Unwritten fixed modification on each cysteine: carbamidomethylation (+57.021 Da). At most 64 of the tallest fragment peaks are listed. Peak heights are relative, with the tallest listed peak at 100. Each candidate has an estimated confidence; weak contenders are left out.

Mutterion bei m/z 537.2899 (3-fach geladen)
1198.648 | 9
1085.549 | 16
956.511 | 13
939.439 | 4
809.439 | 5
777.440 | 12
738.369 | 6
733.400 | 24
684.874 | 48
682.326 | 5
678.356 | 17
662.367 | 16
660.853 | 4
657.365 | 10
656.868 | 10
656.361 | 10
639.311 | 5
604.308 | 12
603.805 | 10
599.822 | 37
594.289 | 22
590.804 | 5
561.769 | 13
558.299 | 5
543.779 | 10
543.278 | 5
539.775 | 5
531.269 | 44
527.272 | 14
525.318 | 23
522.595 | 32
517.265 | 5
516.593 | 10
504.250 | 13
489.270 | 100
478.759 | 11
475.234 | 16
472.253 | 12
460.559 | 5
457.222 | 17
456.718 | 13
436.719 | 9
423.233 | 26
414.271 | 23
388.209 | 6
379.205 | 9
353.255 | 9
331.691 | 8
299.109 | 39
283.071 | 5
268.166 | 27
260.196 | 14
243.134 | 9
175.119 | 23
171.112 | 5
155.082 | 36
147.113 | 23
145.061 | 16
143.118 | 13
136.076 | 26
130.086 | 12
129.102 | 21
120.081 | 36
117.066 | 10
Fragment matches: 147.113 is y1, 260.196 is y2, 525.318 is y4, 662.367 is y5, 331.691 is y5²⁺, 809.439 is y6, 956.511 is y7, 478.759 is y7²⁺, 1198.648 is y9, 599.822 is y9²⁺, 656.361 is y10²⁺, 684.874 is y11²⁺, 733.400 is y12²⁺, 489.270 is y12³⁺, 145.061 is b2, 1085.549 is b10, 543.278 is b10²⁺, 129.102 is y1-H2O, 130.086 is y1-NH3, 117.066 is a2, 268.166 is internal-PGI, 657.365 is internal-PGILEF, 120.081 is imm(F), 656.868 is y10²⁺ isotope
Plausible peptides: {"GSPGILEFFHHQLK": "99%"}
Molecular formula: C76H112N20O19
Calculated mass: 1608.8413 Da
Explained intensity: 48%
Bonds covered: 10 of 13
Observed mass: 1608.848 Da

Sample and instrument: Biological source: Homo sapiens. Recorded for this sample: material: peripheral blood mononuclear cell nuclear extract; treatment: none (nuclear proteome); extract: nuclear extract, FASP digest; method: label-free, SAX fractionation; fraction: SAX pH 5. Fragmentation mode: HCD.